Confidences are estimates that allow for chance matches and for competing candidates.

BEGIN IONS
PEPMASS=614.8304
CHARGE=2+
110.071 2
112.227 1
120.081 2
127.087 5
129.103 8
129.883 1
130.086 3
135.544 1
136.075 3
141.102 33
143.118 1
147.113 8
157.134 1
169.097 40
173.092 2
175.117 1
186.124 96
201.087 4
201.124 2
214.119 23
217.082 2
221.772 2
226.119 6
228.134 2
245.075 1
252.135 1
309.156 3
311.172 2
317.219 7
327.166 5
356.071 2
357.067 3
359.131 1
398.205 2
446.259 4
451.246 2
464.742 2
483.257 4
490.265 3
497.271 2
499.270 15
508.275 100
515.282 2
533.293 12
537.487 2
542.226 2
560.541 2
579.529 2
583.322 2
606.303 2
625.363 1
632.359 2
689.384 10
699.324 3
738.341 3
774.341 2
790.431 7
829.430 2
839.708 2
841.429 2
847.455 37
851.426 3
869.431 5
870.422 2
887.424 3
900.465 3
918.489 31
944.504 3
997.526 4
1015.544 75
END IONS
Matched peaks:
y1	147.113
y3	317.219
y4	446.259
y5	533.293
y6	632.359
y7	689.384
y8	790.431
y9	847.455
y10	918.489
y11	1015.544
y11^2+	508.275
b2	214.119
b3	311.172
y1-H2O	129.103
y1-NH3	130.086
y5-H2O	515.282
y11-H2O	997.526
y11-H2O^2+	499.270
a2	186.124
internal PA-CO	141.102
internal PA	169.097
internal SE	217.082
internal PAG	226.119
internal PAGT	327.166
internal PAGTGV	483.257
Sequence: NVPAGTGVSEGIK 99%
Calculated monoisotopic mass: 1227.6459 Da | Mass error: +0.3 ppm | Cleavages seen: 10 of 12 | Source protein: Holliday junction branch migration complex subunit RuvA (ruvA, Q2SZ54) | Location: 172-184 | Neutral mass: 1227.646 Da

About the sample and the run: Species listed for the study: Homo sapiens and Burkholderia thailandensis. Sample conditions: extract: total lysate (input); fraction: gel band 9. The digesting enzyme was trypsin. Tandem mass spectra were obtained on Q Exactive.